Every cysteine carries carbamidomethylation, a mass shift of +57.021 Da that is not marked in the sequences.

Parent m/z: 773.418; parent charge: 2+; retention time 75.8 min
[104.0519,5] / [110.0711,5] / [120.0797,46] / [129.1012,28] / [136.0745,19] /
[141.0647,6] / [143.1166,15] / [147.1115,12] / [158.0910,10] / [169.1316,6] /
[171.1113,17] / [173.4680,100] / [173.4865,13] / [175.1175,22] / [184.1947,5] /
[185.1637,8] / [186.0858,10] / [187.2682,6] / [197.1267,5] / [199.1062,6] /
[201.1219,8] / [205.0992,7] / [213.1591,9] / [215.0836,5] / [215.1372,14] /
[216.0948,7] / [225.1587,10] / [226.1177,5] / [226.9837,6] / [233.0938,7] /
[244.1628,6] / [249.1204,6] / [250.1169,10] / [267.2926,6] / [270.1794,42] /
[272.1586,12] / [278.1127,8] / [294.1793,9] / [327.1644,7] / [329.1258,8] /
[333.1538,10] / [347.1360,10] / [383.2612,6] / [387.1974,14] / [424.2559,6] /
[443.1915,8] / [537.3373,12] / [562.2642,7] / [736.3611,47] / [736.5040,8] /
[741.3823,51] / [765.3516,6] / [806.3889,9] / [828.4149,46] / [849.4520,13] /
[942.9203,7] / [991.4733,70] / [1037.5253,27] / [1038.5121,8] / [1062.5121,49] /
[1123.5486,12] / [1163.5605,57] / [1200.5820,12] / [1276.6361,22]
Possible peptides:
1. GLVLTAYSPLGSPDR (0.99)
Elemental formula: C69H112N18O22; Monoisotopic mass: 1544.8199 Da; Intensity explained: 46%; Backbone bonds with an ion: 9 of 14; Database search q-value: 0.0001; Precursor neutral mass: 1544.821 Da; Residues whose order the peaks leave open: G1-L2, P9-S12, P13-D14
Fragment ions:
immonium Y 136.0745
a2 143.1166
y1-NH3 158.0910
b2 171.1113
y1 175.1175
LV-CO internal 185.1637
LT-H2O internal 197.1267
LV internal 213.1591
LT internal 215.1372
b3 270.1794
b4 383.2612
y3 387.1974
b6-H2O 537.3373
y7 741.3823
y8 828.4149
y9 991.4733
y10 1062.5121
y11 1163.5605
y12 1276.6361
Likely interfering peptide: MTNYSTIPVMDFK (2+, m/z 773.87): y1 147.1115, b2 233.0938, y2 294.1793, b3 347.1360, y6 736.3611, y7 849.4520, y9 1037.5253, y10 1200.5820

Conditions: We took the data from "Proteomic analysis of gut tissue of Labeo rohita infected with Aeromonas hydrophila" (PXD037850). Species of origin: Labeo rohita. Recorded for this sample: material: intestine tissue; treatment: vehicle (PBS injection); time: 48 hours post infection. Proteins were digested with trypsin. The instrument in this experiment was Orbitrap Fusion; ions were fragmented by HCD.